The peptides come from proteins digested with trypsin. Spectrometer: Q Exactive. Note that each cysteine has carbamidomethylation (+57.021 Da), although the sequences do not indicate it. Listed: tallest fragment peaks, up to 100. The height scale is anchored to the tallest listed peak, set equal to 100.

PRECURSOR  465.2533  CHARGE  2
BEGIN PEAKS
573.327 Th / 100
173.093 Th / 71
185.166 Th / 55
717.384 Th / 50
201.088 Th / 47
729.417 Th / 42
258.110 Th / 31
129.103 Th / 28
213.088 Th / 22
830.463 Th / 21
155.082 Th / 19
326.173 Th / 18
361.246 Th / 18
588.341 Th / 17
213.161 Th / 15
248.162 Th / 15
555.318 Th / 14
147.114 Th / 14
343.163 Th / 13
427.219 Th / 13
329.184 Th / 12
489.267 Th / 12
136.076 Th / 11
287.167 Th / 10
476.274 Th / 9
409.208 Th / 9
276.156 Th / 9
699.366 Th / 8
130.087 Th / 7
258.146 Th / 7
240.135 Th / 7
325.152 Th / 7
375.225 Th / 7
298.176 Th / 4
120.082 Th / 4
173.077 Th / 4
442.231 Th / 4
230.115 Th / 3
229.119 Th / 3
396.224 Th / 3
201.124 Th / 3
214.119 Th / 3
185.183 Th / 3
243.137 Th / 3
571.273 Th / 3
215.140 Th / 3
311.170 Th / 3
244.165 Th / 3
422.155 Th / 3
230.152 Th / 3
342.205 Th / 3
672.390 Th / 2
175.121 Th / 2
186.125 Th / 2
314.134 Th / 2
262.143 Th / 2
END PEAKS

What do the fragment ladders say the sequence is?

The precursor, m/z 465.2533 with charge state 2+, has neutral mass 928.492 Da.

The y series is read from the C-terminus and starts from water plus a proton (19.018):
y1 147.114: +128.096 = K
y2 248.162: +101.048 = T
y3 361.246: +113.084 = L/I
y4 476.274: +115.028 = D
y5 573.327: +97.053 = P
y6 672.390: +99.063 = V
y7 729.417: +57.027 = G
Whole peptide (MH+) minus the last y ion: 200.08 = possibly A + E

The b ions, taken from the N-terminus, build up from a proton (1.007):
b2 201.088: +200.081 = possibly A + E
b3 258.110: +57.022 = G

So far the sequence reads [200.081 Da]GVPDLTK, with masses in place of the unread parts. Read L as L or I.

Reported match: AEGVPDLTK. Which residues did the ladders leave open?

AE accounts for the 200.081 gap (calc. 200.080).
The whole peptide comes to 928.487 Da, against 928.492 measured.

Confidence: confident, 99%
Fragment annotation: [(129.103, "y1-H2O"), (130.087, "y1-NH3"), (147.114, "y1"), (173.093, "a2"), (201.088, "b2"), (201.124, "internal-DL-CO"), (213.088, "internal-PD"), (215.140, "internal-LT"), (229.119, "internal-DL"), (230.115, "a3"), (230.152, "y2-H2O"), (248.162, "y2"), (258.110, "b3"), (287.167, "y5²⁺"), (326.173, "internal-PDL"), (361.246, "y3"), (427.219, "internal-PDLT"), (476.274, "y4"), (555.318, "y5-H2O"), (573.327, "y5"), (672.390, "y6"), (729.417, "y7")]